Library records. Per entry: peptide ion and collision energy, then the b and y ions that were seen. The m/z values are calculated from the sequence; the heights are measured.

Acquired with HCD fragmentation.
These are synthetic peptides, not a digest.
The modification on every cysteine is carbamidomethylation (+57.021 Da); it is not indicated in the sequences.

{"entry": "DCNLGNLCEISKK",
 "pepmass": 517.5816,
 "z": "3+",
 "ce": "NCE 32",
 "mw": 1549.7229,
 "mzs": [147.11, 275.21, 276.06, 362.24, 382.70, 390.11, 439.24, 475.32, 496.27, 503.19, 524.78, 560.21, 581.32, 604.37, 638.34, 674.26, 718.36, 764.40, 787.34, 877.48, 991.52, 1048.55],
 "intensities": [45, 22, 56, 29, 18, 23, 18, 20, 19, 10, 100, 4, 64, 35, 65, 7, 3, 62, 4, 22, 10, 42],
 "label": ["y1", "y2", "b2", "y3", "y6^2", "b3", "y7^2", "y4", "y8^2", "b4", "y9^2", "b5", "y10^2", "y5", "y11^2", "b6", "y12^2", "y6", "b7", "y7", "y8", "y9"]}

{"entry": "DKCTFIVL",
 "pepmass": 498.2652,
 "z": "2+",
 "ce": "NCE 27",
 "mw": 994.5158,
 "mzs": [132.10, 231.17, 244.13, 326.64, 344.25, 383.18, 404.16, 432.72, 491.32, 505.21, 652.28, 765.36, 864.43],
 "intensities": [53, 60, 2, 5, 2, 10, 3, 4, 1, 5, 38, 100, 36],
 "label": ["y1", "y2", "b2", "b5^2", "y3", "b6^2", "b3", "b7^2", "y4", "b4", "b5", "b6", "b7"]}

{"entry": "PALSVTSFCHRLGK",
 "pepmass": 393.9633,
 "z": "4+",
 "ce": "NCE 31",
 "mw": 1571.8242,
 "mzs": [147.11, 159.11, 169.10, 204.13, 204.13, 237.16, 282.18, 305.69, 306.50, 317.22, 335.51, 369.21, 385.71, 459.24, 468.28, 473.32, 502.76, 553.28, 602.82, 610.38, 646.33, 770.41, 917.48, 1004.51],
 "intensities": [18, 7, 70, 15, 15, 2, 53, 16, 4, 13, 5, 74, 56, 59, 16, 24, 100, 45, 2, 65, 6, 62, 16, 4],
 "label": ["y1", "y3^2", "b2", "y5^3", "y2", "y4^2", "b3", "y5^2", "y7^3", "y3", "y8^3", "b4", "y6^2", "y7^2", "b5", "y4", "y8^2", "y9^2", "y10^2", "y5", "y11^2", "y6", "y7", "y8"]}

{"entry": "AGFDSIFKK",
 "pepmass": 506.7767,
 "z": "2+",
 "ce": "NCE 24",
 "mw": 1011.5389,
 "mzs": [129.07, 147.11, 275.21, 276.13, 369.21, 391.16, 422.28, 442.75, 471.26, 535.36, 622.39, 737.42, 866.44, 884.49, 941.51],
 "intensities": [17, 42, 20, 12, 5, 29, 23, 97, 100, 11, 40, 99, 16, 44, 15],
 "label": ["b2", "y1", "y2", "b3", "y6^2", "b4", "y3", "y7^2", "y8^2", "y4", "y5", "y6", "b8", "y7", "y8"]}

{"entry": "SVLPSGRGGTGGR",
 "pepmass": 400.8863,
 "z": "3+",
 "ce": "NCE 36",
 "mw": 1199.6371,
 "mzs": [175.12, 187.11, 330.68, 359.19, 390.21, 402.71, 447.23, 451.23, 504.25, 507.78, 557.31],
 "intensities": [50, 40, 3, 12, 3, 51, 4, 100, 22, 32, 5],
 "label": ["y1", "b2", "y7^2", "y8^2", "y4", "y9^2", "y5", "y10^2", "y6", "y11^2", "y12^2"]}

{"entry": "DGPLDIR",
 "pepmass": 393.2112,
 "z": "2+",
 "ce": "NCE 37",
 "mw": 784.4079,
 "mzs": [173.06, 175.12, 258.66, 270.11, 288.20, 307.19, 335.70, 383.19, 403.23, 516.31, 613.37, 670.39],
 "intensities": [3, 16, 1, 2, 100, 7, 1, 1, 21, 19, 5, 1],
 "label": ["b2", "y1", "y4^2", "b3", "y2", "y5^2", "y6^2", "b4", "y3", "y4", "y5", "y6"]}

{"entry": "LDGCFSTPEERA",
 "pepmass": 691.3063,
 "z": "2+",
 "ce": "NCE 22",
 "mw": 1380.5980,
 "mzs": [229.12, 246.16, 375.20, 446.17, 548.74, 577.25, 593.24, 601.29, 680.27, 702.34, 781.32, 789.37, 936.44, 1153.49],
 "intensities": [7, 11, 9, 15, 8, 16, 14, 100, 8, 40, 18, 73, 53, 19],
 "label": ["b2", "y2", "y3", "b4", "y9^2", "y10^2", "b5", "y5", "b6", "y6", "b7", "y7", "y8", "y10"]}

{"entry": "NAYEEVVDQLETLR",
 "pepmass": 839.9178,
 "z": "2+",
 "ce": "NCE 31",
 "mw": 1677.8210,
 "mzs": [175.12, 186.09, 349.15, 389.25, 518.29, 607.24, 631.38, 759.44, 874.46, 973.53, 1072.60, 1201.64, 1330.68, 1493.75],
 "intensities": [32, 32, 43, 17, 17, 14, 17, 41, 53, 100, 81, 67, 76, 25],
 "label": ["y1", "b2", "b3", "y3", "y4", "b5", "y5", "y6", "y7", "y8", "y9", "y10", "y11", "y12"]}

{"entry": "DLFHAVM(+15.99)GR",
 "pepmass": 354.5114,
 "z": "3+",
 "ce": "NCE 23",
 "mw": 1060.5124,
 "mzs": [175.12, 190.09, 229.12, 232.14, 239.63, 275.14, 343.67, 379.18, 417.21, 473.75, 478.24, 549.28, 584.28, 683.35, 686.34],
 "intensities": [5, 1, 9, 8, 1, 1, 34, 15, 100, 6, 7, 40, 2, 1, 2],
 "label": ["y1", "y3^2", "b2", "y2", "y4^2", "y5^2", "y6^2", "y3", "y7^2", "y8^2", "y4", "y5", "b5", "b6", "y6"]}

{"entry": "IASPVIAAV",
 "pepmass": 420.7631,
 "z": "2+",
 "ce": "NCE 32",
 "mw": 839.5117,
 "mzs": [118.09, 185.13, 189.12, 272.16, 468.28, 581.37, 652.40],
 "intensities": [100, 28, 68, 10, 87, 40, 11],
 "label": ["y1", "b2", "y2", "b3", "b5", "b6", "b7"]}

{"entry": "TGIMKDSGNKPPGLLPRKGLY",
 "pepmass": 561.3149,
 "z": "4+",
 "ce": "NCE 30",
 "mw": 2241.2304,
 "mzs": [159.08, 182.08, 272.16, 295.17, 323.67, 367.22, 371.90, 403.20, 404.25, 423.76, 446.95, 452.71, 466.25, 480.31, 484.96, 516.76, 531.30, 532.98, 557.34, 565.29, 571.32, 605.87, 614.02, 636.38, 642.32, 646.32, 650.03, 657.70, 669.92, 687.73, 695.39, 698.87, 714.40, 726.94, 733.44, 755.45, 790.38, 798.96, 846.52, 856.48, 904.42, 920.53, 959.60, 1016.63, 1032.51, 1113.68, 1210.73],
 "intensities": [11, 15, 14, 1, 1, 8, 1, 2, 24, 2, 2, 1, 1, 1, 1, 3, 1, 30, 41, 6, 4, 100, 18, 1, 5, 11, 1, 33, 3, 8, 9, 13, 13, 1, 21, 2, 1, 2, 2, 7, 5, 2, 1, 1, 4, 3, 1],
 "label": ["b2", "y1", "b3", "y2", "b6^2", "y6^2", "y10^3", "b4", "y11^3", "y7^2", "y12^3", "b9^2", "b14^3", "y8^2", "y13^3", "b10^2", "b5", "y15^3", "y10^2", "b11^2", "y16^3", "y11^2", "y17^3", "y5", "b13^2", "b6", "b19^3", "y18^3", "y12^2", "b20^3", "y19^3", "b14^2", "y20^3", "y13^2", "y6", "y14^2", "b8", "y15^2", "y7", "y16^2", "b9", "y17^2", "y8", "y9", "b10", "y10", "y11"]}

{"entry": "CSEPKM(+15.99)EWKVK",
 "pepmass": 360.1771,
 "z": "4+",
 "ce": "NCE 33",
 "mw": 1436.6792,
 "mzs": [147.11, 246.18, 248.07, 280.68, 354.53, 374.28, 377.11, 531.29, 560.36, 639.33, 836.43],
 "intensities": [100, 53, 17, 19, 33, 33, 10, 27, 21, 14, 11],
 "label": ["y1", "y2", "b2", "y4^2", "y8^3", "y3", "b3", "y8^2", "y4", "y10^2", "y6"]}

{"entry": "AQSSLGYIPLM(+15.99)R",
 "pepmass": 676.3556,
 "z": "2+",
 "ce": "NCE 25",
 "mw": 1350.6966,
 "mzs": [175.12, 200.10, 287.14, 322.15, 374.17, 433.23, 435.24, 487.25, 489.78, 532.29, 533.29, 544.27, 576.81, 640.84, 645.38, 707.34, 808.44, 820.42, 865.46, 917.47, 978.54, 1030.56, 1065.58, 1152.61, 1177.59],
 "intensities": [3, 44, 14, 2, 5, 1, 2, 10, 2, 100, 10, 3, 3, 3, 29, 9, 22, 11, 96, 1, 19, 1, 17, 46, 1],
 "label": ["y1", "b2", "b3", "y2", "b4", "y7^2", "y3", "b5", "y8^2", "y4", "y9^2", "b6", "y10^2", "y11^2", "y5", "b7", "y6", "b8", "y7", "b9", "y8", "b10", "y9", "y10", "b11"]}

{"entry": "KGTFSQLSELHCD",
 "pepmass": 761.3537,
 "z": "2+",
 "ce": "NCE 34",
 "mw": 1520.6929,
 "mzs": [134.04, 186.12, 287.17, 294.08, 425.23, 431.13, 434.24, 489.75, 521.27, 544.22, 614.82, 649.33, 673.26, 694.84, 760.29, 849.45, 873.38, 978.49, 1001.44, 1088.47, 1091.57, 1228.63, 1235.54, 1393.61],
 "intensities": [5, 17, 10, 80, 2, 100, 6, 2, 5, 22, 13, 11, 5, 5, 20, 5, 11, 20, 3, 10, 30, 7, 3, 3],
 "label": ["y1", "b2", "b3", "y2", "b8^2", "y3", "b4", "b9^2", "b5", "y4", "b11^2", "b6", "y5", "b12^2", "y6", "b8", "y7", "b9", "y8", "y9", "b10", "b11", "y10", "y12"]}